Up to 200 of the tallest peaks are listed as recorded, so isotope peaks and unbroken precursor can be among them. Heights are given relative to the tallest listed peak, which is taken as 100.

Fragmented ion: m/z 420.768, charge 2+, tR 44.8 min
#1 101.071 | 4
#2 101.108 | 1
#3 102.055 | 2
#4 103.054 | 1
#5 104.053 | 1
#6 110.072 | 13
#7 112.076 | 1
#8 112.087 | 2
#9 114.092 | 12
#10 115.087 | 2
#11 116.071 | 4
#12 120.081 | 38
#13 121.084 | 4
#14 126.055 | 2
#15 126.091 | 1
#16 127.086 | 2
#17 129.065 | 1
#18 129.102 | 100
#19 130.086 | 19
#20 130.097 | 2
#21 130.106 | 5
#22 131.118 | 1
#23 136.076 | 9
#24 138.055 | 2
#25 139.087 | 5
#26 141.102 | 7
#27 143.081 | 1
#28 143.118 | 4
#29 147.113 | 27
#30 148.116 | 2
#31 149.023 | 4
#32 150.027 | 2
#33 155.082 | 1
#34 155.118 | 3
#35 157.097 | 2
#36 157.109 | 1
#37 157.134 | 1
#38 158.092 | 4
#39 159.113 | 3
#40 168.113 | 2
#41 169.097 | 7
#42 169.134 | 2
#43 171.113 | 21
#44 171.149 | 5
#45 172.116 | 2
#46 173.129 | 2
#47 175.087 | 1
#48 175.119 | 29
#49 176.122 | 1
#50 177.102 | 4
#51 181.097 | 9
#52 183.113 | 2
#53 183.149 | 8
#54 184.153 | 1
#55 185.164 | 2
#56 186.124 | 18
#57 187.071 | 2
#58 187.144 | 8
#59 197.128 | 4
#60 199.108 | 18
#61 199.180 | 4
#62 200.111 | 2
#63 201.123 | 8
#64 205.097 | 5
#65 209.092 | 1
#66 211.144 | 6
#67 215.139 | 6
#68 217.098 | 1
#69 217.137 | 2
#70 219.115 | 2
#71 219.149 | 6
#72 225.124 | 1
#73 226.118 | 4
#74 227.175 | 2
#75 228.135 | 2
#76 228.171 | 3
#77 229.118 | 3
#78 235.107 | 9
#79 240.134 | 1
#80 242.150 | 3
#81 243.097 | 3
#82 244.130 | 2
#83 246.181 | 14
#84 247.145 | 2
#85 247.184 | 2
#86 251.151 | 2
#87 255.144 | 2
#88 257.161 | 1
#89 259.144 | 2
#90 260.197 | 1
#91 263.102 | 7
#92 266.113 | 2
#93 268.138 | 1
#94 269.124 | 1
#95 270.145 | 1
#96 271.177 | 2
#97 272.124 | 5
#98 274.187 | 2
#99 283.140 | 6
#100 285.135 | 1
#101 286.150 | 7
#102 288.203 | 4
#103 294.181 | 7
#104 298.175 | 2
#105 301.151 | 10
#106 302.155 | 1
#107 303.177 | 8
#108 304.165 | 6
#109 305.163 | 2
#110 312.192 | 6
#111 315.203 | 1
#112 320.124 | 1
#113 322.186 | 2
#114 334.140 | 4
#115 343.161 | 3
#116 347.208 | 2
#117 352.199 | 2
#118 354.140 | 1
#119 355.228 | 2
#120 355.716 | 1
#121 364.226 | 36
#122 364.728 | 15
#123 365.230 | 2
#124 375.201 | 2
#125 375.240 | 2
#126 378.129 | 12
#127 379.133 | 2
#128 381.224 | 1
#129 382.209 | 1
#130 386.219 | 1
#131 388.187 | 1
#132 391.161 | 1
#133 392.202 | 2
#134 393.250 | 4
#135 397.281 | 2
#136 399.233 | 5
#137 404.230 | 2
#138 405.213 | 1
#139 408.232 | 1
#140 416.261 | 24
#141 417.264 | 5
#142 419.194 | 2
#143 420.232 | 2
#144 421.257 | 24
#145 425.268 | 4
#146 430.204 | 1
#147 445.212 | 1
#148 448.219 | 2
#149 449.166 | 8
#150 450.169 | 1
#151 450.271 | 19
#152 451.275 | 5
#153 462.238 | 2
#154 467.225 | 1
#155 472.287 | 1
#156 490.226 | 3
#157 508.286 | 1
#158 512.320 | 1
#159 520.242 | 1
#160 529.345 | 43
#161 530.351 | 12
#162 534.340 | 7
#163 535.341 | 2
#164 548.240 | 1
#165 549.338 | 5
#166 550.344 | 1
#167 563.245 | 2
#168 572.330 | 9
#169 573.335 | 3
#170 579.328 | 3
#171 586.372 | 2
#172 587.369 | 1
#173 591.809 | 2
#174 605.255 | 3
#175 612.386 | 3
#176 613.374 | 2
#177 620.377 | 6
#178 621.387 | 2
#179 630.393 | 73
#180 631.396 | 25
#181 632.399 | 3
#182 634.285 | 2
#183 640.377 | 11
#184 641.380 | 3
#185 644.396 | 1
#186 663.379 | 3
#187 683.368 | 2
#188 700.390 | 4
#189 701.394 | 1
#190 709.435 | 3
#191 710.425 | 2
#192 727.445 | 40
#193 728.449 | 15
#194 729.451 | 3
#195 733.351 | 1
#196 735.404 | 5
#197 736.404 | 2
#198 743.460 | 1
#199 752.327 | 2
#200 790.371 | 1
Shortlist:
1. IPTLLQR [0.99]
Modified residues: none; Molecular formula: C38H69N11O10; Bond coverage: 6 of 6; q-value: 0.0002; Organism: Drosophila melanogaster; Observed mass: 839.521 Da; Residues the ladder does not order: none
Labelled peaks:
Imm-Q	101.071
Imm-R-NH3	112.087
y1-H2O	157.109
y1-NH3	158.092
y1	175.119
y1 13C	176.122
a2	183.149
a2 13C	184.153
b2	211.144
y2-NH3	286.150
b3-H2O	294.181
y2	303.177
b3	312.192
y6-NH3++	355.716
y6++	364.226
y6++ 13C	364.728
y6++ 13C2	365.230
y3-NH3	399.233
y3	416.261
y3 13C	417.264
y4-NH3	512.320
y4	529.345
y4 13C	530.351
y5-H2O	612.386
y5	630.393
y5 13C	631.396
y5 13C2	632.399
y6-H2O	709.435
y6-NH3	710.425
y6	727.445
y6 13C	728.449
y6 13C2	729.451

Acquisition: Sample origin: Drosophila melanogaster. The enzyme used for digestion was trypsin. Precursors were fragmented using HCD; instrument: Q Exactive.